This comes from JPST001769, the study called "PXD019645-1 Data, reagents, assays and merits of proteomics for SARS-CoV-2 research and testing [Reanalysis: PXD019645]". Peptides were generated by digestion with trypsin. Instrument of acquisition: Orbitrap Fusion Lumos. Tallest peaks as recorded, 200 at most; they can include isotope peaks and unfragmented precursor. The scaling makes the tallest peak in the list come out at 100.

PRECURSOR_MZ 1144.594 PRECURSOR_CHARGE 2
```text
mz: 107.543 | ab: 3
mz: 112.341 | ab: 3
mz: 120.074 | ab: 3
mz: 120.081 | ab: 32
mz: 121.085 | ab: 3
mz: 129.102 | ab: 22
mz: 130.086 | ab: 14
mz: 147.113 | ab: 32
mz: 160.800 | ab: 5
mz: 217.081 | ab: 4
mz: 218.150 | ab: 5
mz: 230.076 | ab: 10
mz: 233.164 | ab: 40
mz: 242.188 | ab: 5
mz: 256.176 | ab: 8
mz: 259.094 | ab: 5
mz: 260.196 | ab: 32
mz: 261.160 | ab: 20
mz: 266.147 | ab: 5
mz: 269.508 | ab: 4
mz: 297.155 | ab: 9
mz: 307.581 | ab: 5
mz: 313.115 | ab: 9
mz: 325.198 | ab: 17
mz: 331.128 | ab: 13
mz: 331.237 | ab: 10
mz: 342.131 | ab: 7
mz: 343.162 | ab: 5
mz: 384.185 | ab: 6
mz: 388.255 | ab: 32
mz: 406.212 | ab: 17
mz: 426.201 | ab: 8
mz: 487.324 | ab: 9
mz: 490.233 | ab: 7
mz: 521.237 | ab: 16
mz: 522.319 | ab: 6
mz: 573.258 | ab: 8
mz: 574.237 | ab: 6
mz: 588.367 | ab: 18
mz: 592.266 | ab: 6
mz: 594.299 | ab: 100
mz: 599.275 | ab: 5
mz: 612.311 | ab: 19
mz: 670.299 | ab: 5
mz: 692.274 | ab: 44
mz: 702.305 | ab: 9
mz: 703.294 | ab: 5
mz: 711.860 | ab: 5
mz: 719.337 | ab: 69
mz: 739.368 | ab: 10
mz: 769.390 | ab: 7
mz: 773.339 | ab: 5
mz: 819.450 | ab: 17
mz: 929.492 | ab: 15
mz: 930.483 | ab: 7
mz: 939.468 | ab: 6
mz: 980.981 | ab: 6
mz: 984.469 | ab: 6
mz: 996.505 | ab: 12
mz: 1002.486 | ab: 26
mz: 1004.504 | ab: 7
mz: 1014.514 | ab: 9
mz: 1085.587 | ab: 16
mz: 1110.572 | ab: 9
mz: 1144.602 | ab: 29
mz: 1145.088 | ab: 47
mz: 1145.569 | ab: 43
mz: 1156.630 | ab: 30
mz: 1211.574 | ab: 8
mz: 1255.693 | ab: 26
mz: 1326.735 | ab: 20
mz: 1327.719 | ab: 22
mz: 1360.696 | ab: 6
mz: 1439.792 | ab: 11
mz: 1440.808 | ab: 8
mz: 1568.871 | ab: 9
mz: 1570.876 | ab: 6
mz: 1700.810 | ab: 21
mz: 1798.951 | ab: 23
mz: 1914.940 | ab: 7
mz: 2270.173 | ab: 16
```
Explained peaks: 147.113 y1+, 260.196 y2+, 331.237 y3+, 388.255 y4+, 487.324 y5+, 588.367 y6+, 929.492 y9+, 1085.587 y10+, 1156.630 y11+, 1255.693 y12+, 1326.735 y13+, 1568.871 y15+, 1798.951 y17+, 1014.514 y19++, 261.160 b2+, 490.233 b4+, 1700.810 b15+, 129.102 y1-H2O+, 130.086 y1-NH3+, 242.188 y2-H2O+, 702.305 b6-H2O+, 703.294 b6-NH3+, 233.164 a2+, 217.081 internal DT, 230.076 internal ND, 259.094 internal EE, 325.198 internal ARP, 342.131 internal PED, 343.162 internal LND, 120.081 imm(F), 121.085 imm(F) iso1
Putative IDs: {"FLNDTEELAVARPEDTVGALK": "very high"}
PTMs: none
Calculated mass: 2287.1696 Da
Cleavages seen: 14 of 20
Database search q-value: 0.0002
Precursor neutral mass: 2287.173 Da